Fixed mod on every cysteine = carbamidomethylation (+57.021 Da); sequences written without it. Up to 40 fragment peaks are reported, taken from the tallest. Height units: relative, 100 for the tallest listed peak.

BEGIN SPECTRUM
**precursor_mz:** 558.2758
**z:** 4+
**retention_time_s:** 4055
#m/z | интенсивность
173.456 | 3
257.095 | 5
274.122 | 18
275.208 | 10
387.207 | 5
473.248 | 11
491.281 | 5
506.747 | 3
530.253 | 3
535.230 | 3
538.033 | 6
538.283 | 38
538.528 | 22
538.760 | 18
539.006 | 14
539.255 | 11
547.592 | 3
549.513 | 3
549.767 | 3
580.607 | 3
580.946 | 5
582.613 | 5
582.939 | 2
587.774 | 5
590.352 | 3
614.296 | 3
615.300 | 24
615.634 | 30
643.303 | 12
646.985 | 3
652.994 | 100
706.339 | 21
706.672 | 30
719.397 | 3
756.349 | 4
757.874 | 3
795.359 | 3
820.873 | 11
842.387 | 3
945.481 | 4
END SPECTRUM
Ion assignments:
y2: 275.208
y4: 491.281
y5: 590.352
y6: 719.397
y8: 945.481
y8^2: 473.248
y15^3: 615.300
y16^3: 652.994
y17^3: 706.339
b2: 274.122
b3: 387.207
b10^2: 643.303
b12^2: 756.349
b13^2: 820.873
y15^3 M+1: 615.634
y17^3 M+1: 706.672
First choice: LCIVRPCEQEPEEVTDKK
Estimated probability: 99%
Elemental formula: C93H156N26O33S2; Theoretical neutral mass: 2229.0770 Da; Matched intensity: 63%; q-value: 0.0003; Source protein: CCN family member 3 (Ccn3, Q64299); Position in protein: 240-257; Species: Mus musculus; Observed mass: 2229.074 Da; Stretches of unproven order: V4-E10, P11-E12, T15-D16

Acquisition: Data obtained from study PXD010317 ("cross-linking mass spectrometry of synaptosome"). The sample is from Mus musculus. Peptides were generated by digestion with trypsin. The mass spectrometer used was LTQ Orbitrap Elite, with CID as the fragmentation method.